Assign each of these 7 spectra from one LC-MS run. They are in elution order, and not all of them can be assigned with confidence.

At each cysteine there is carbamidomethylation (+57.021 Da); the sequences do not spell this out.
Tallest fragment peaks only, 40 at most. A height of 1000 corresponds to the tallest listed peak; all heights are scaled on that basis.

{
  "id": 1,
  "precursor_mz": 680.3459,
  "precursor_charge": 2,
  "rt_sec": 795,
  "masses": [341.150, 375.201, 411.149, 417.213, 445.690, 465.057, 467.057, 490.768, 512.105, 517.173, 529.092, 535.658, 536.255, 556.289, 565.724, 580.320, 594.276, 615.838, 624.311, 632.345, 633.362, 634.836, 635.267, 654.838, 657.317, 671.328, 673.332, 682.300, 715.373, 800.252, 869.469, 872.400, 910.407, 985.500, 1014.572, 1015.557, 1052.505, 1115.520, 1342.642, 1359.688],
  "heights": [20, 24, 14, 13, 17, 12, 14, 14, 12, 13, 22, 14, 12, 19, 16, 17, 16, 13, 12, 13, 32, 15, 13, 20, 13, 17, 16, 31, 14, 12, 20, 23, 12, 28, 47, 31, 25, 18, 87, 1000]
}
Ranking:
1. ERQESELINNK (60%)
Annotated peaks:
- y3+, 375.201
- b7+, 872.400
- b8+, 985.500
- precursor+, 1359.688

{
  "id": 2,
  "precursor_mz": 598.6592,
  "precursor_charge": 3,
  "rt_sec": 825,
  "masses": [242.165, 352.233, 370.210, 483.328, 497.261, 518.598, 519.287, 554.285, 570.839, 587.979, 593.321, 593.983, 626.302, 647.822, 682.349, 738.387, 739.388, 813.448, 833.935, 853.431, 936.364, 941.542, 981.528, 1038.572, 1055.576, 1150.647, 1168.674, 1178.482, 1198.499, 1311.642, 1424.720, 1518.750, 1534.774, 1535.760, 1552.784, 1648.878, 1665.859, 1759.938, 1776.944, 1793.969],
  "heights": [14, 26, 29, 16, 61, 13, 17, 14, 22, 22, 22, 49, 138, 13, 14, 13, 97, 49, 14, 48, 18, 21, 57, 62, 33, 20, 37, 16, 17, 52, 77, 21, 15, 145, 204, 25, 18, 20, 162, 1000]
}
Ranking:
1. KIQINTDKNIEGHQR (99%)
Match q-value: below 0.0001
Annotated peaks:
- b4++, 242.165
- b3-H2O+, 352.233
- b4+, 483.328
- y4+, 497.261
- b9-H2O++, 519.287
- y5+, 626.302
- y11-NH3++, 647.822
- y6+, 739.388
- b7+, 813.448
- y7+, 853.431
- b8+, 941.542
- y8+, 981.528
- b9-NH3+, 1038.572
- b9+, 1055.576
- b10-H2O+, 1150.647
- b10+, 1168.674
- y11+, 1311.642
- y12+, 1424.720
- y13-H2O+, 1534.774
- y13-NH3+, 1535.760
- y13+, 1552.784
- y14+, 1665.859
- precursor+, 1793.969

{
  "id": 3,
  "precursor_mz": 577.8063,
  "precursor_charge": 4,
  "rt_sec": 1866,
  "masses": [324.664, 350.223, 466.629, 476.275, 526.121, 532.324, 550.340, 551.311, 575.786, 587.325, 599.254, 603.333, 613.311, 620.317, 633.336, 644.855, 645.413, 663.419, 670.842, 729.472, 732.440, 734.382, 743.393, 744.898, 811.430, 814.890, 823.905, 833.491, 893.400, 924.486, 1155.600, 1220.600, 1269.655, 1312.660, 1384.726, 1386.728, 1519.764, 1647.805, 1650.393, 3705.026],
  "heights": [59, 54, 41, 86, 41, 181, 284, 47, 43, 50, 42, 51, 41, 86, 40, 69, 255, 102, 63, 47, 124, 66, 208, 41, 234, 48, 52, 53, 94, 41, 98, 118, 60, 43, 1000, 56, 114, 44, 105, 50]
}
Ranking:
1. IHLVSICTPNSFKPTHVTEK (90%)
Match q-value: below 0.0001
Annotated peaks:
- int HLV, 350.223
- y4+, 476.275
- b5-H2O+, 532.324
- b5+, 550.340
- y10++, 587.325
- b6-H2O+, 645.413
- b6+, 663.419
- y13-H2O++, 734.382
- y13++, 743.393
- y7+, 811.430
- y14-NH3++, 814.890
- b8+, 924.486
- y10-H2O+, 1155.600
- y11-H2O+, 1269.655
- y12+, 1384.726

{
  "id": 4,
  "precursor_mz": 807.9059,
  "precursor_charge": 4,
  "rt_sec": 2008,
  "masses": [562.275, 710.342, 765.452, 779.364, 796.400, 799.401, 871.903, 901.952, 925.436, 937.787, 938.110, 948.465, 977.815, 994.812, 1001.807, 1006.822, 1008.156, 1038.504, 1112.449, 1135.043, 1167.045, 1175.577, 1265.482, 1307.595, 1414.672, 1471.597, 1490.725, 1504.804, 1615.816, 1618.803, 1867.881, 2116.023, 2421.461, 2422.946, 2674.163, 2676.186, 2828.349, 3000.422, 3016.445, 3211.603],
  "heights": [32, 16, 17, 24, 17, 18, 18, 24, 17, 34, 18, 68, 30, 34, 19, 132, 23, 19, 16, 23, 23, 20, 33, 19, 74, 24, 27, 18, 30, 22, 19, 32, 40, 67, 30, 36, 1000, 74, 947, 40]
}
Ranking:
1. VISTPGQLTDHYNPSDKTVNLSEAVYSHR (90%)
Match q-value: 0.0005
Annotated peaks:
- y4+, 562.275
- y16++, 901.952
- y8+, 948.465
- y10+, 1175.577
- y25++, 1414.672
- y14+, 1618.803
- y25+, 2828.349
- y27+, 3016.445

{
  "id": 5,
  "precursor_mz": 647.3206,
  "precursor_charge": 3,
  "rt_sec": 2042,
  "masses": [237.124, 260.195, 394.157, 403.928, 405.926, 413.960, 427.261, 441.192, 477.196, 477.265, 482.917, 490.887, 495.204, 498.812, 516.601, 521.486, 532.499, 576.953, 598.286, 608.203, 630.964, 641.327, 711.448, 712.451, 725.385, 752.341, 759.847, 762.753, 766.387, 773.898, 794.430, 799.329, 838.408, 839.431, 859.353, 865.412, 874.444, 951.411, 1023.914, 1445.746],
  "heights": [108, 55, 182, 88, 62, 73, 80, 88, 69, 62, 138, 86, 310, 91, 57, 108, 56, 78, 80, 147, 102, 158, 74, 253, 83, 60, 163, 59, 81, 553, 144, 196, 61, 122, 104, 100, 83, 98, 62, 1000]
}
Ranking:
1. TYETPGFDNGFPPKEIK (90%)
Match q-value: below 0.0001
Annotated peaks:
- a2+, 237.124
- y2+, 260.195
- b3+, 394.157
- b4-H2O+, 477.196
- b4+, 495.204
- precursor-H2O+++, 641.327
- y6+, 711.448
- y14++, 773.898
- y15++, 838.408
- y13+, 1445.746

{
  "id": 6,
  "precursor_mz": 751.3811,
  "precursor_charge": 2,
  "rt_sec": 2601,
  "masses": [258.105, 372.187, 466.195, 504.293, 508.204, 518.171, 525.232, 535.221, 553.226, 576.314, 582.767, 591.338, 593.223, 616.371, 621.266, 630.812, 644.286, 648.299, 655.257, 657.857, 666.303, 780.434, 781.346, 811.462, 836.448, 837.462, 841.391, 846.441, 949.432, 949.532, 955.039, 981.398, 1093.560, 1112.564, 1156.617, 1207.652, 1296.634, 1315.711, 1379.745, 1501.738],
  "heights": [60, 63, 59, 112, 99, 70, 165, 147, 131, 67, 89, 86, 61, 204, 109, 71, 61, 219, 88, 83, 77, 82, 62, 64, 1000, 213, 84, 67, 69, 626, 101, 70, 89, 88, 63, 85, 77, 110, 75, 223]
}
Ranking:
1. STSNYLGYILENK (90%)
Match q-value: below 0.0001
Annotated peaks:
- b3-H2O+, 258.105
- y3-H2O+, 372.187
- int TSNY, 466.195
- a5+, 525.232
- b5-H2O+, 535.221
- b5+, 553.226
- y5+, 616.371
- b6-H2O+, 648.299
- b6+, 666.303
- y7+, 836.448
- y8+, 949.532
- b10+, 1112.564
- y11-NH3+, 1296.634

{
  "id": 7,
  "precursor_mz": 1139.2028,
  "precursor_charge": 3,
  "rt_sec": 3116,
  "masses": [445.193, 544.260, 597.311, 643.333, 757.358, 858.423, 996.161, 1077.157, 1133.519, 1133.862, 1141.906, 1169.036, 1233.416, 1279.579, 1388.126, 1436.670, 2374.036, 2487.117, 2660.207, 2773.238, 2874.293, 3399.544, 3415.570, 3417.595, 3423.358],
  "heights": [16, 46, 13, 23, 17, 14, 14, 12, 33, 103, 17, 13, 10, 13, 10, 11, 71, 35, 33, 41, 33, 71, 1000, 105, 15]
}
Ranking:
1. SVEEVVNTAIQEDANAIAMTSYQGGHNEYFK (60%)
Annotated peaks:
- b4+, 445.193
- b5+, 544.260
- b6+, 643.333
- b7+, 757.358
- b8+, 858.423
- y29+++, 1077.157
- precursor-NH3+++, 1133.519
- precursor-NH3+++ isotope, 1133.862
- y23++, 1279.579
- y26++, 1436.670
- y21+, 2374.036
- y22+, 2487.117
- y25+, 2773.238
- precursor+, 3415.570

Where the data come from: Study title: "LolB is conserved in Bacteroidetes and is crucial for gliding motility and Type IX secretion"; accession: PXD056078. This one is from Flavobacterium johnsoniae. Protein digestion was performed with trypsin. The mass spectrometer was timsTOF Pro.